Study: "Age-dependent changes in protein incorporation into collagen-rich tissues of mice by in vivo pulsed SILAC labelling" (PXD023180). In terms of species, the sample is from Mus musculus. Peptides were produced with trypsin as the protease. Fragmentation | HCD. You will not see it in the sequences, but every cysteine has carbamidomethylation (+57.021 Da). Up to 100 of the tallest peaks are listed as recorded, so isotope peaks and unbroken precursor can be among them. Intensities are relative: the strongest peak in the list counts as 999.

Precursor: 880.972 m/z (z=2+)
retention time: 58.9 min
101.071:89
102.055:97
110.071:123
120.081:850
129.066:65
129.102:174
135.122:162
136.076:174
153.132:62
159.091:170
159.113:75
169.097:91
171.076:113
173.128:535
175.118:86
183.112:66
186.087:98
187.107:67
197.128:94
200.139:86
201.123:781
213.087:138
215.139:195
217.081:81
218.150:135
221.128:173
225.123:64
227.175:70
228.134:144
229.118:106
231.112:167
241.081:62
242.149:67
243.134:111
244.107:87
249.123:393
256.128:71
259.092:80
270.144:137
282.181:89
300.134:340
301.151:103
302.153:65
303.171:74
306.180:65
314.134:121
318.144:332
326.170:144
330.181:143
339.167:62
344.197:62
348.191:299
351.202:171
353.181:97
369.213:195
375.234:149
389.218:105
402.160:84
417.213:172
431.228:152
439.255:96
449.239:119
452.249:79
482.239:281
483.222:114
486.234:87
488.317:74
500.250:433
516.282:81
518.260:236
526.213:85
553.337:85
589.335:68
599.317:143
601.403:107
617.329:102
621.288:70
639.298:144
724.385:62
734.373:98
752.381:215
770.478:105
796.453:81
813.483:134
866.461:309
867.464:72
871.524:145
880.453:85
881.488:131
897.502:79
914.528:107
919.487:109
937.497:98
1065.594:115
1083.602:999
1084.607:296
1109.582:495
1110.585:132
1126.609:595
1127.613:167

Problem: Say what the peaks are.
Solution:
218.150 → y2+
375.234 → y3+
488.317 → y4+
601.403 → y5+
813.483 → y7+
914.528 → y8+
1126.609 → y10+
201.123 → b2+
348.191 → b3+
449.239 → b4+
129.102 → y1-H2O+
200.139 → y2-H2O+
796.453 → y7-NH3+
897.502 → y8-NH3+
1109.582 → y10-NH3+
183.112 → b2-H2O+
330.181 → b3-H2O+
431.228 → b4-H2O+
518.260 → b5-H2O+
617.329 → b6-H2O+
173.128 → a2+
314.134 → internal-PDT
326.170 → internal-PDL
439.255 → internal-PDLL
526.213 → internal-PDTPD
639.298 → internal-PDTPDL
120.081 → Imm-F
1110.585 → y10-NH3+ 13C
1127.613 → y10+ 13C

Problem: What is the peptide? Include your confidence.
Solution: SIFTSVPDTPDLLR(+0.98)AK (confidence 90%)

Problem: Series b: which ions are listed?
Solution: b2, b3 and b4.

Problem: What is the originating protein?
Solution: Nebulin (Neb, A0A571BF58), residues 5894 to 5909.

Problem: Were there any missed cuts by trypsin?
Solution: There are none.

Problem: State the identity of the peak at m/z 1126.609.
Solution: The peak at m/z 1126.609 is assigned to y10+, which represents the last 10 residues (PDTPDLLRAK), charge 1+.